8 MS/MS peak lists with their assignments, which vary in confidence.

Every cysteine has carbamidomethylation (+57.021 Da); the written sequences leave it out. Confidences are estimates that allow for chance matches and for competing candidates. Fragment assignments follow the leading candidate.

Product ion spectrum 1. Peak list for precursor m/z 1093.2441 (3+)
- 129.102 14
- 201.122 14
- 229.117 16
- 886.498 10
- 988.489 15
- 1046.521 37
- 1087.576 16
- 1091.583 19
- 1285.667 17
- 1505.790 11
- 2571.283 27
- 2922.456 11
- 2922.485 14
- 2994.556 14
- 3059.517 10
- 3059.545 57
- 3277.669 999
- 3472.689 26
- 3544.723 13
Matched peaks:
886.498 → y8
1087.576 → precursor-NH3+++
1285.667 → y23++
1505.790 → y13
2994.556 → y28
Candidate: [+42.0106]-AGLAGPAKPSLALNPQEDSQFEKALTQIQGR
ID confidence: 60%
Lower-ranked matches: none

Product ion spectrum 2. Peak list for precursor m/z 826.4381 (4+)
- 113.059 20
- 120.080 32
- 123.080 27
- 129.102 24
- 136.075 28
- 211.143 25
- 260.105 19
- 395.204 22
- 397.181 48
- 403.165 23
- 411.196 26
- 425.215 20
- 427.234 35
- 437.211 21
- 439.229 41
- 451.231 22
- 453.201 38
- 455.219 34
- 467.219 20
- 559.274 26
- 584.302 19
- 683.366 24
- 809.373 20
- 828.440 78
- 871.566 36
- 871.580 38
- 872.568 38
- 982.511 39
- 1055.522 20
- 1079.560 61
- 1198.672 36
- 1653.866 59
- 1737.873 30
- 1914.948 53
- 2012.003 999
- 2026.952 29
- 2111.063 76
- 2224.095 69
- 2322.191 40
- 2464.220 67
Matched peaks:
120.080 → immonium F
136.075 → immonium Y
211.143 → PL internal
559.274 → y5-H2O
584.302 → b5
683.366 → b6
809.373 → y7
982.511 → b9
1079.560 → b10
1914.948 → y16
2012.003 → y17
2111.063 → y18
Candidate: LVNQEVLADPLVPPQLTIKDFYMTDSISR
ID confidence: 90%
Lower-ranked matches: none
Precursor mass error: -1.1 ppm | Organism: Mus musculus | Residues the ladder does not order: L1-E5, L7-D9, P14-Y22, M23-R29

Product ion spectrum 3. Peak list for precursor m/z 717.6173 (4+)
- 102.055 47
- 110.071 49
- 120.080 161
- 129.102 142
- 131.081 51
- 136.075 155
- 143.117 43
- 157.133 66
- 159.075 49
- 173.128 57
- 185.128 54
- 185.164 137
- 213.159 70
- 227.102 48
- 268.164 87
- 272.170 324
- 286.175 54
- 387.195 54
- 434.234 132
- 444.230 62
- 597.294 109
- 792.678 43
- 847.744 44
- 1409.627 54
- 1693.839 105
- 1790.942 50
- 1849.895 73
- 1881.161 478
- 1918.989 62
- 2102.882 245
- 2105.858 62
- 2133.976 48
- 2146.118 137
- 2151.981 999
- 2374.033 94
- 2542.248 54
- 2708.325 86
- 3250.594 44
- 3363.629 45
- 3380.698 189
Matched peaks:
131.081 → a2
136.075 → immonium Y
159.075 → b2
434.234 → y4
597.294 → y5
Candidate: GTGIVSAPVPKKLLMM[+15.9949]AGIDDCYTSAR
ID confidence: 30%
Lower-ranked matches: GTGIVSAPVPKKLLM[+15.9949]MAGIDDCYTSAR 30%
These differ only in where the modification sits.

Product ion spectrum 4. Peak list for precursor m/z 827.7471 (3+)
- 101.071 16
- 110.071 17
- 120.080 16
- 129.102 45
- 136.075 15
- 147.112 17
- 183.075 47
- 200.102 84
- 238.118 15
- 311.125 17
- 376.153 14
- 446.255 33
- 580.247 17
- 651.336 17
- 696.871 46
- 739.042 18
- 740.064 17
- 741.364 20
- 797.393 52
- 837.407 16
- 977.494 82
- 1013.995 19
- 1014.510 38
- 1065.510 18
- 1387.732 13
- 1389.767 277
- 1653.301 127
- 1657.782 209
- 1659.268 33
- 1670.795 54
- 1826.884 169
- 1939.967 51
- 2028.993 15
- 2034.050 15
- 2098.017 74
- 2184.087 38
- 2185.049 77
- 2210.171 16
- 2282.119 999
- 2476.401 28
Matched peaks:
101.071 → immonium Q
136.075 → immonium Y
183.075 → b2-NH3
200.102 → b2
837.407 → y8
1013.995 → y19++
1065.510 → y10
1670.795 → y15
1826.884 → y17
1939.967 → y18
2098.017 → y20
2185.049 → y21
2282.119 → y22
Candidate: AQPSASLGVGYRTQPMAAQAASYR
ID confidence: 90%
Lower-ranked matches: none
Precursor mass error: -1.4 ppm | Organism: Mus musculus | Residues the ladder does not order: A1-Q2, G8-V9, G10-Q14, P15-M16, A17-R24

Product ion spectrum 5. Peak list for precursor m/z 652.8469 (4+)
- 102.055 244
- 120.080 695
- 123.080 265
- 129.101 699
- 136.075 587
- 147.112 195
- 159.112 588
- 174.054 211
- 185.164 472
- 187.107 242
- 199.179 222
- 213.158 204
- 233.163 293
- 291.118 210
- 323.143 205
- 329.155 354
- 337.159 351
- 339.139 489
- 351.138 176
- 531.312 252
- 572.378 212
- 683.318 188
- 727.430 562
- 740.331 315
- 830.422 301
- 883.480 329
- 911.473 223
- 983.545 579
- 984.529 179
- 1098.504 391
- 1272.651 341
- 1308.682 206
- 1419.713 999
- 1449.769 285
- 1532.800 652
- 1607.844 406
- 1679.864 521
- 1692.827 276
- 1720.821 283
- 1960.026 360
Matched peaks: none made
Candidate: no confident match

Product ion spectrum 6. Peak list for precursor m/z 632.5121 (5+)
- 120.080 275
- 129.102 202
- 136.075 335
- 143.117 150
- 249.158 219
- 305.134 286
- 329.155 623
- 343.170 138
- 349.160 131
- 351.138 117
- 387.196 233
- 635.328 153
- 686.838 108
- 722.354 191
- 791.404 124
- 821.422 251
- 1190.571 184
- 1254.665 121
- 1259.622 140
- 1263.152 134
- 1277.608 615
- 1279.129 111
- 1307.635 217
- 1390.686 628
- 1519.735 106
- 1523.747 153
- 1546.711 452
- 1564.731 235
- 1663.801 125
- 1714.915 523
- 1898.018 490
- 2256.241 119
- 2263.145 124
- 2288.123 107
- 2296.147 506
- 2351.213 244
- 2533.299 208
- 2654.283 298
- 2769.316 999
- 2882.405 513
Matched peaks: none made
Candidate: none found

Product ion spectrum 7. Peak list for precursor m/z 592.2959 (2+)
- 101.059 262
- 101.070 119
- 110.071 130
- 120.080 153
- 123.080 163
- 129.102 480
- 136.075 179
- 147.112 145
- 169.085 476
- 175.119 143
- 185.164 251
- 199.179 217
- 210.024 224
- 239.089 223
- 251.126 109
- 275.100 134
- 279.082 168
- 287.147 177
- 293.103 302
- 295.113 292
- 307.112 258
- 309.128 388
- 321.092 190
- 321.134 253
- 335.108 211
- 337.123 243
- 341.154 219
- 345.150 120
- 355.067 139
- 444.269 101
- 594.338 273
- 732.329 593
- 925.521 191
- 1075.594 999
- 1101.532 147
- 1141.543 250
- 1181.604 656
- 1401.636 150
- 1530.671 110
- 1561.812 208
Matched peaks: none made
Candidate: no confident match

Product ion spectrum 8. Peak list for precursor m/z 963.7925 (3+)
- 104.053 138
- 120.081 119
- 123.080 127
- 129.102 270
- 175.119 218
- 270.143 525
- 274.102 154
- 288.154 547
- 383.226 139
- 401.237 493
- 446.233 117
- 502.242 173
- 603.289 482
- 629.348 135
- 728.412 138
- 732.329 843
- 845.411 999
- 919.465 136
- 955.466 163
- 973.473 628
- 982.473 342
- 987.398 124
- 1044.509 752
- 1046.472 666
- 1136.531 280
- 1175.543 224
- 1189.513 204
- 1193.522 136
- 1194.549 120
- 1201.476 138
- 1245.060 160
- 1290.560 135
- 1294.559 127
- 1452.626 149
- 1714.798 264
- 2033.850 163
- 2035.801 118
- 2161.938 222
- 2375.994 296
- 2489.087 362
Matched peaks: none made
Candidate: not identified

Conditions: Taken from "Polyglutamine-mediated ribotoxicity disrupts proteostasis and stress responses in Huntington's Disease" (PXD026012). Species listed for the study: Homo sapiens and Mus musculus. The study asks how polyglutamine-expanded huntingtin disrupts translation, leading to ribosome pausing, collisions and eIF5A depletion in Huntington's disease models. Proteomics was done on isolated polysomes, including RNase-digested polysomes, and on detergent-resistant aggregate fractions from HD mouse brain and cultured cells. The digesting enzyme was trypsin. Fragments with a clear isotope pattern were recalculated as singly charged ions.